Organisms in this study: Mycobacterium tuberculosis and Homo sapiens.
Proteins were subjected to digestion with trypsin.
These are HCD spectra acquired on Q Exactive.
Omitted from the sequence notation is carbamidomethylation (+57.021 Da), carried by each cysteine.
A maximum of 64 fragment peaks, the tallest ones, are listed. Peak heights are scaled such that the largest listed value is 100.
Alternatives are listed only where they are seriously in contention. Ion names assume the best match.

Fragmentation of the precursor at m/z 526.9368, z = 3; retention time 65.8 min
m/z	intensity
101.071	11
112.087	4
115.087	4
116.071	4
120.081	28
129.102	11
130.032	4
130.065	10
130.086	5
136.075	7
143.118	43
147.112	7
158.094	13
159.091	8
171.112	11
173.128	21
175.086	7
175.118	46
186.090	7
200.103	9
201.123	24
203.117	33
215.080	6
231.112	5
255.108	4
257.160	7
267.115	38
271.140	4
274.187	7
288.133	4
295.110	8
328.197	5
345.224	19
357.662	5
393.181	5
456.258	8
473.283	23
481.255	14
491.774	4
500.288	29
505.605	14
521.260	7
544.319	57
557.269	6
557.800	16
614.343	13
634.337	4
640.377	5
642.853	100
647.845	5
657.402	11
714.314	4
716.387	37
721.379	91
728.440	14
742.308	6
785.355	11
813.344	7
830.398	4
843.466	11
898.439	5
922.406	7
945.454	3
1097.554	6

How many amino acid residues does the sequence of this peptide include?
The peptide is 14 residues long.

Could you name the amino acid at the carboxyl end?
R, that is, arginine.

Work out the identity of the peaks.
642.853: y_12 2+
544.319: y_5
175.118: y_1
143.118: internal-GI-CO
267.115: a_2
716.387: y_13 2+
500.288: y_9 2+
120.081: imm F
473.283: y_4
345.224: y_3
557.800: y_10 2+
728.440: y_7
505.605: precursor-CH4SO 3+
614.343: y_11 2+
158.094: y_1-NH3
171.112: internal-GI
843.466: y_8
101.071: imm Q
657.402: y_6
200.103: internal-AQ
295.110: b_2
456.258: y_4-NH3
922.406: b_8
257.160: y_2-NH3
521.260: precursor-NH3 3+
274.187: y_2
231.112: b_2-CH4SO
328.197: y_3-NH3
640.377: y_6-NH3
491.774: y_9-NH3 2+
634.337: y_12-NH3 2+
271.140: internal-AQA
288.133: b_3-CH4SO
112.087: imm R-NH3

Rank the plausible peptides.
- M(ox)FGIDRDAIAQAVR, 99%